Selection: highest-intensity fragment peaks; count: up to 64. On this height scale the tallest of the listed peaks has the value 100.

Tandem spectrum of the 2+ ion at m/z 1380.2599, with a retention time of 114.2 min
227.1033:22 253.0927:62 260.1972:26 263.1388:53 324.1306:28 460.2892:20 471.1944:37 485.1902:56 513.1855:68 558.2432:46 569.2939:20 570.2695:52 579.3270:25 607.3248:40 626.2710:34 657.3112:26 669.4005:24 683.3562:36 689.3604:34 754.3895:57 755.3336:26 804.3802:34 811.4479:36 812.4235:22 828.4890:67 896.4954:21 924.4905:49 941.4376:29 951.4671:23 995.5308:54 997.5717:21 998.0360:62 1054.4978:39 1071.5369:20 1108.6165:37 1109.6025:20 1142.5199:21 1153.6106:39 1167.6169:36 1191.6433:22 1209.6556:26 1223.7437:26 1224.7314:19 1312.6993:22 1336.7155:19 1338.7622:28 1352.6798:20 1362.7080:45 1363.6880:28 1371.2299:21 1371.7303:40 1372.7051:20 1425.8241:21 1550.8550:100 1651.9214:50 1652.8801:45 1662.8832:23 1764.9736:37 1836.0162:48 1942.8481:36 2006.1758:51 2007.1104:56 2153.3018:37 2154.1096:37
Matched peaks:
y6	669.40
y10	997.57
y12	1223.74
y13	1338.76
y15	1550.86
y16	1651.92
y17	1764.97
y18	1836.02
b5	607.32
b6	754.39
b8	924.49
b9	995.53
b10	1108.62
b11	1209.66
b11-18	1191.64
a5	579.33
a8	896.50
p-18^2	1371.23
p-17^2	1371.73
Hits:
* LLDQHFGLALTPDDLLSVAAGPLLNR [90%]
Mods: none
Molecular formula: C125H203N33O37
Precursor error: +1.3 ppm
Matched intensity: 32%
Cleavages seen: 10 of 25
Observed mass: 2758.505 Da

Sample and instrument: Species of origin: Bombyx mori. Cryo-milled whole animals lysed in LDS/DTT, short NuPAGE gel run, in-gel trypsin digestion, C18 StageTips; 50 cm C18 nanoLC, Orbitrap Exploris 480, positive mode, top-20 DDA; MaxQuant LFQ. Recorded for this sample: material: whole animal; time: egg, freshly laid (white); stage: egg. Protein digestion was performed with trypsin. Acquisition details: instrument Orbitrap Exploris 480, fragmentation HCD.